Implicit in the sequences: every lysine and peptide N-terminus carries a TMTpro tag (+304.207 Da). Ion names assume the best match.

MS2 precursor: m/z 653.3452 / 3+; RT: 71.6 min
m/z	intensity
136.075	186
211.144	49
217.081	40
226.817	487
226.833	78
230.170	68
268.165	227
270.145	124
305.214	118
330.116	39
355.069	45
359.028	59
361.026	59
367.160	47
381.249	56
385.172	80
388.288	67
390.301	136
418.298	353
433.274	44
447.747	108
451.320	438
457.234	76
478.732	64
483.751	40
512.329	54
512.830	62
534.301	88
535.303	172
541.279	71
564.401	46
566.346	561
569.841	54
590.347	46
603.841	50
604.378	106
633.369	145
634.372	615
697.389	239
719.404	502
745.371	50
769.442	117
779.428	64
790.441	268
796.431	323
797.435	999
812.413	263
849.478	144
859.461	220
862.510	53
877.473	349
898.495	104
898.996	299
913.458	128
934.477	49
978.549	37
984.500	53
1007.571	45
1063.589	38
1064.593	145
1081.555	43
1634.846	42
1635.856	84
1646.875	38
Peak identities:
mz,ion
566.346,y2
719.404,b3
451.320,y1
418.298,b1
877.473,b5
790.441,b4
812.413,y4
697.389,y3
859.461,b5-H2O
849.478,a5
390.301,a1
913.458,y5
270.145,int PAT
305.214,intact tag
604.378,b2
385.172,int PATN(+0.98)
457.234,y5++
541.279,y7++
984.500,y6
1081.555,y7
483.751,y6-H2O++
Best hit: IWDASPATN(+0.98)MDK
Probability: 99%
Modified residues: deamidation on N9 | Chemical formula: C74[13C]14H138N16[15N]4O27S | Calculated monoisotopic mass: 1957.0112 Da | Error: +1.3 ppm | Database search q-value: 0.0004 | Organism: Bdellovibrio bacteriovorus

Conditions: The proteins had been digested by trypsin. Mass spectrometer: Orbitrap Fusion Lumos.